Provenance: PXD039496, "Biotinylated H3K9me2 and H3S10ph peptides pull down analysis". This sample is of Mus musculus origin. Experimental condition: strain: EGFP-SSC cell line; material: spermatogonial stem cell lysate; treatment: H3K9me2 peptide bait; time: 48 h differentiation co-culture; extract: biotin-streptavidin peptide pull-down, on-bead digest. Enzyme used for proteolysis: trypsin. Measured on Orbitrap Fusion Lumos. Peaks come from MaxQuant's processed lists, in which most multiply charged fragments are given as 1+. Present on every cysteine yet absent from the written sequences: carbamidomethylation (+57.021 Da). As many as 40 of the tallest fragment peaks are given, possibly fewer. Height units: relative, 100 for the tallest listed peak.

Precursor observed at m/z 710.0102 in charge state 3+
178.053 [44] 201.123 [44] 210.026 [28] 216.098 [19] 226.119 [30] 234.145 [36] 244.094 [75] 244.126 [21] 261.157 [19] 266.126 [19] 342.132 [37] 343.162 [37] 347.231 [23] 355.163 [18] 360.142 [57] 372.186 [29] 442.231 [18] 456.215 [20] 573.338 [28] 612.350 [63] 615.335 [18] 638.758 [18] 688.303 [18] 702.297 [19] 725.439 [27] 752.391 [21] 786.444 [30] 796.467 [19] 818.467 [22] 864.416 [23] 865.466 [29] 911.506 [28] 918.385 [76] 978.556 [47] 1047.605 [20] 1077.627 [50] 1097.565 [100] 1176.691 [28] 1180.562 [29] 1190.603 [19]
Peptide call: DKETNNTDLGEDAIHQLSK
ID confidence: high, 99%
Close rivals: none close
Modified residues: none
Theoretical neutral mass: 2127.0080 Da
Bonds covered: 10 of 18
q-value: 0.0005
From protein: WD repeat-containing protein 75 second beta-propeller domain-containing protein (Wdr75, Q3TI30)
Position in protein: 791-809
Taxon: Mus musculus
Observed mass: 2127.009 Da
Fragment matches:
178.053 [44][?] 201.123 [44][?] 210.026 [28][?] 216.098 [19][?] 226.119 [30][b2-H2O] 234.145 [36][y2] 244.094 [75][?] 244.126 [21][b2] 261.157 [19][?] 266.126 [19][?] 342.132 [37][?] 343.162 [37][?] 347.231 [23][y3] 355.163 [18][b3-H2O] 360.142 [57][?] 372.186 [29][?] 442.231 [18][?] 456.215 [20][b4-H2O] 573.338 [28][?] 612.350 [63][y5] 615.335 [18][?] 638.758 [18][?] 688.303 [18][?] 702.297 [19][b6] 725.439 [27][y6] 752.391 [21][?] 786.444 [30][?] 796.467 [19][y7] 818.467 [22][?] 864.416 [23][?] 865.466 [29][?] 911.506 [28][y8] 918.385 [76][b8] 978.556 [47][?] 1047.605 [20][?] 1077.627 [50][?] 1097.565 [100][y10] 1176.691 [28][?] 1180.562 [29][?] 1190.603 [19][?]